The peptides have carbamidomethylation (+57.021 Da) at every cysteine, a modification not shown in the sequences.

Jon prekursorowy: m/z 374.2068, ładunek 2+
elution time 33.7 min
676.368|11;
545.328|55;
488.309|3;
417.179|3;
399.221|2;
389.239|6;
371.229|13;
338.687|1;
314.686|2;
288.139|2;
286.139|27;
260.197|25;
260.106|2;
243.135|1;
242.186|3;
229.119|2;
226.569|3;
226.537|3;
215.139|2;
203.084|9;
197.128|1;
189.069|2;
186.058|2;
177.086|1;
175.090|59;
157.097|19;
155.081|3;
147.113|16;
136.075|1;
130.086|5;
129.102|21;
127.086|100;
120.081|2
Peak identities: a2 (175.09) | y5 (545.33) | internal GVE (286.14) | y2 (260.20) | y1-H2O (129.10) | internal GV (157.10) | y1 (147.11) | y3-H2O (371.23) | y6 (676.37) | b2 (203.08) | y3 (389.24) | y1-NH3 (130.09) | y4 (488.31) | y2-H2O (242.19) | internal MGVE (417.18) | internal GVEL (399.22) | internal MGV (288.14) | internal MG (189.07) | b3 (260.11) | internal EL-CO (215.14) | internal VE (229.12) | y6²⁺ (338.69) | internal EL (243.14)
Putative IDs:
- AMGVELK, 99%
Modifications: none; Chemical formula: C32H58N8O10S; Monoisotopic mass: 746.3997 Da; Error: -0.8 ppm; Backbone bonds with an ion: 6 of 6; Species: Fervidobacterium changbaicum; Neutral mass: 746.399 Da; Residues whose order the peaks leave open: none

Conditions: Taxonomy: Fervidobacterium changbaicum. Experimental condition: strain: CBS-1; genome: CP026721. The peptides come from proteins digested with trypsin. The peptides were measured on Orbitrap Exploris 480.